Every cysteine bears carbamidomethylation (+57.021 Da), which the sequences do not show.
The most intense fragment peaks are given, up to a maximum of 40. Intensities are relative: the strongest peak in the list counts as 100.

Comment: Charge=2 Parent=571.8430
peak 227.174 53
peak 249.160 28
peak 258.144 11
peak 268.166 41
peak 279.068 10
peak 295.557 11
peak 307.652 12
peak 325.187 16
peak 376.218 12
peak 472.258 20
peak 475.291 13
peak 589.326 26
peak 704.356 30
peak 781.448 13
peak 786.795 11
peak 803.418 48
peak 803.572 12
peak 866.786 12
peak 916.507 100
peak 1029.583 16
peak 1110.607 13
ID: ILIEEIVASR
Chance of being right: 0.90
Error: +0.7 ppm; Explained intensity: 45%; Cleavages seen: 3 of 9; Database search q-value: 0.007; From protein: AAA family ATPase (L3556_10480, A0ABT6F0K2); Protein positions: 323-332; Stretches of unproven order: E4-R10
Assignments:
ion	m/z
y7	803.418
y8	916.507
y9	1029.583
b2	227.174
int. VAS	258.144

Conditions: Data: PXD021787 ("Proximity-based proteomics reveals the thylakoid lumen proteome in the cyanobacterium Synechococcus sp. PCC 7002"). The study's record names Synechococcus sp. and Picosynechococcus sp. PCC 7002. Conditions of this sample: strain: PCC 7002; material: cells; medium: A+ medium, 37 °C, continuous light; treatment: biotin-phenol 2.5 mM 30 min then H2O2 10 mM 1 min (APEX2 labelling); extract: streptavidin enrichment of biotinylated proteins, on-bead trypsin digest. Protease for the digest: trypsin. MS instrument: Q Exactive HF-X. These are deconvoluted peaks, so an ion of higher charge, the precursor included, can appear at its 1+ m/z.